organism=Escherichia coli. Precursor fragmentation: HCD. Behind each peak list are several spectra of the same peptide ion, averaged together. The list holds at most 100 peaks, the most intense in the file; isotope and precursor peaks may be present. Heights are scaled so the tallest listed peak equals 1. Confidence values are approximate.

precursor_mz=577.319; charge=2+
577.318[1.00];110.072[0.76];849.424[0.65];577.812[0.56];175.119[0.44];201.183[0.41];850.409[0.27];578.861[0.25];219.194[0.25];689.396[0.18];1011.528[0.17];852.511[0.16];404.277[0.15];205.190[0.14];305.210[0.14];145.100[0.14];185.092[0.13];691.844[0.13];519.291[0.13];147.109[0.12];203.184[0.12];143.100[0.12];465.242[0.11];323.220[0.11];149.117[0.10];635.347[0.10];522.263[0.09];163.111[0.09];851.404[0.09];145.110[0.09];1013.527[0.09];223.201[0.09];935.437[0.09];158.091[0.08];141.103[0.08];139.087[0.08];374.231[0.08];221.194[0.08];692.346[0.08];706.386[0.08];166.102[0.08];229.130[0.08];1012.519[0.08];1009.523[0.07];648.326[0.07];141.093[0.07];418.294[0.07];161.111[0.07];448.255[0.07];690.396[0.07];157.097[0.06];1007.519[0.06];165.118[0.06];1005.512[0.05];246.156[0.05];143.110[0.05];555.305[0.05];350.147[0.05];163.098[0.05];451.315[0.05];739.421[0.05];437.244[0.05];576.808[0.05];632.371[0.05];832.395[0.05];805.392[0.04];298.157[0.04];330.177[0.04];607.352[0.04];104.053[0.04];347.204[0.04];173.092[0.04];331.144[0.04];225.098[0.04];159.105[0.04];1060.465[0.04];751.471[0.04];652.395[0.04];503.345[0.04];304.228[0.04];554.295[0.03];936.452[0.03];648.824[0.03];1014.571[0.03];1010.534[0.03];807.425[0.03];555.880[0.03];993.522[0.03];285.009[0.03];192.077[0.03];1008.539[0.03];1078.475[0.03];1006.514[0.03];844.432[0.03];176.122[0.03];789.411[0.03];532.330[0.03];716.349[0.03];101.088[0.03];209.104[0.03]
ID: [+304.2054]-C[+57.0215]GIATTAR
Certainty: 0.99
Other possibilities: n/a
Mods: an iTRAQ 8-plex tag on the N-terminus and carbamidomethylation on C1
Chemical formula: C40[13C]7H84N15[15N]O15S
Calculated mass: 1152.6228 Da
Matched intensity: 32%
Cleavages seen: 7 of 7
Order taken from the database: none
Fragment ions: 158.091 -> y1-17; 175.119 -> y1; 176.122 -> y1 isotope; 229.130 -> y2-17; 246.156 -> y2; 305.210 -> tag ion; 330.177 -> y3-17; 347.204 -> y3; 437.244 -> a1; 448.255 -> y4; 465.242 -> b1; 519.291 -> y5; 522.263 -> b2; 577.318 -> precursor^2+; 577.812 -> precursor^2+ isotope; 607.352 -> a3; 632.371 -> y6; 635.347 -> b3; 689.396 -> y7; 690.396 -> y7 isotope; 706.386 -> b4; 789.411 -> b5-18; 807.425 -> b5